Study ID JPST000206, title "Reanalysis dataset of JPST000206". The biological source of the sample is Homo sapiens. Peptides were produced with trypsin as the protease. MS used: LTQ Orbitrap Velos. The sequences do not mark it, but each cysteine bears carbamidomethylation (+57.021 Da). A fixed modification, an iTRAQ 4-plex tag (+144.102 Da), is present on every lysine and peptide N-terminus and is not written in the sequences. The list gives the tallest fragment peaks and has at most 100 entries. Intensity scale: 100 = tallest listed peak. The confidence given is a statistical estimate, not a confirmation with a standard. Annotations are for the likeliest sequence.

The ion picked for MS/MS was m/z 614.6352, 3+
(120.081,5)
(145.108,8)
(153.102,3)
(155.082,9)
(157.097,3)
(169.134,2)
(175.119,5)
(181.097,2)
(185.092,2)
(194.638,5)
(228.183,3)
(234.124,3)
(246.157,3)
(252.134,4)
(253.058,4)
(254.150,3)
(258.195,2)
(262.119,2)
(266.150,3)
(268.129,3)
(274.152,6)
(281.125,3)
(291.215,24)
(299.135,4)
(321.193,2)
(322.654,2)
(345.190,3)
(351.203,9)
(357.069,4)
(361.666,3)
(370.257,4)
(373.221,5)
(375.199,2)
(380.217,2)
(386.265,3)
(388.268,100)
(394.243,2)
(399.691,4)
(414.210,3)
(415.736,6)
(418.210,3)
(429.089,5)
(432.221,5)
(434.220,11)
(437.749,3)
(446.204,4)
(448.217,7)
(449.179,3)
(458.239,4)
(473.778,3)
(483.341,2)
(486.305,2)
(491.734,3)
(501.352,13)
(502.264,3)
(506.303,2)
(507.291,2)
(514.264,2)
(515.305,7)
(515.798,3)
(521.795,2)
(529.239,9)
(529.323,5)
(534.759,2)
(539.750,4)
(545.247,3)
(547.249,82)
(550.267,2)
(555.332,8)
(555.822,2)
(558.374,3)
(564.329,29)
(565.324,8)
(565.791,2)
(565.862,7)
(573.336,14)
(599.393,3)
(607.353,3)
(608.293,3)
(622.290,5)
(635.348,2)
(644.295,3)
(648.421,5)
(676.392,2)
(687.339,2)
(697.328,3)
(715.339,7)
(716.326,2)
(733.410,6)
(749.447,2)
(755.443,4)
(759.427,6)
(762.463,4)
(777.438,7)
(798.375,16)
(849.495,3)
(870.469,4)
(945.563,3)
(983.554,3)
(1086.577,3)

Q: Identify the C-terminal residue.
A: Lysine, written K.

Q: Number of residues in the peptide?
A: The peptide has 14 residues.

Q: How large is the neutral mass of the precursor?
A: Taking the proton mass 1.00728 off the m/z and then multiplying by 3 gives 1840.884 Da.

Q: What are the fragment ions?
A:
291.215 → y1 +K
388.268 → y2 +P
194.638 → y2 2+
501.352 → y3 +L
648.421 → y4 +F
762.463 → y5 +N
849.495 → y6 +S
473.778 → y7 2+ +P
274.152 → b1 +E
345.190 → b2 +A
432.221 → b3 +S
547.249 → b4 +D
644.295 → b5 +P
715.339 → b6 +A
370.257 → y2-H2O
483.341 → y3-H2O
373.221 → y5-NH3 2+
414.210 → b3-H2O
529.239 → b4-H2O
697.328 → b6-H2O
798.375 → b7-H3PO4
246.157 → a1
687.339 → a6
157.097 → PS-CO internal
185.092 → PS internal
234.124 → NF-CO internal
253.058 → AT[Phospho] internal
262.119 → NF internal
281.125 → PSN-H2O internal
299.135 → PSN internal
446.204 → PSNF internal
120.081 → F immonium
145.108 → tag ion

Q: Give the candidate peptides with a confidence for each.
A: EASDPAT[Phospho]PSNFLPK
How sure: 99%

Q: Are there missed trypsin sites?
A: No.

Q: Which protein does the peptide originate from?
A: Serine/threonine-protein kinase N3 (PKN3, Q6P5Z2), residues 486 to 499.

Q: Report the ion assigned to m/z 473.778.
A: Identity of m/z 473.778: y7 2+ - the last 7 residues (PSNFLPK), charge 2+.

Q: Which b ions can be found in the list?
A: b1, b2, b3, b4, b5 and b6.